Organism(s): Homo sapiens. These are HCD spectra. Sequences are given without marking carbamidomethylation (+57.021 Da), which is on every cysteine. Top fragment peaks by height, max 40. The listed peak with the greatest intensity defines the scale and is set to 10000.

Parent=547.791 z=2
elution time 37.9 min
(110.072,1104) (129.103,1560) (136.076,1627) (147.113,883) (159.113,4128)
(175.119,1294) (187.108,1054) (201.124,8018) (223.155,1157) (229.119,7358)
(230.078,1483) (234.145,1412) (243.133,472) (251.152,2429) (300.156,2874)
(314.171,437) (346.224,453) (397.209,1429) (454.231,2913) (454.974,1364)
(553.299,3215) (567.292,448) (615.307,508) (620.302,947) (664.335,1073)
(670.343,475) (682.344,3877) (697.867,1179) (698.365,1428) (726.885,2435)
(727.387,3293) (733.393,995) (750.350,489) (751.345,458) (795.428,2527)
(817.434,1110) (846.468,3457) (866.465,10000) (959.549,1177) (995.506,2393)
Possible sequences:
* VEALEVGYSK (confidence 99%)
PTMs: none; Theoretical neutral mass: 1093.5655 Da; Matched intensity: 61%; Bond coverage: 9 of 9; Taxon: Homo sapiens; Observed mass: 1093.567 Da; Order not fixed by the main ion series: none
Peak assignments: y1 = 147.113, y2 = 234.145, y3 = 397.209, y4 = 454.231, y5 = 553.299, y6 = 682.344, y7 = 795.428, y8 = 866.465, y9 = 995.506, b2 = 229.119, b3 = 300.156, y1-H2O = 129.103, y6-H2O = 664.335, a2 = 201.124, int LE = 243.133, int EAL = 314.171, immonium Y = 136.076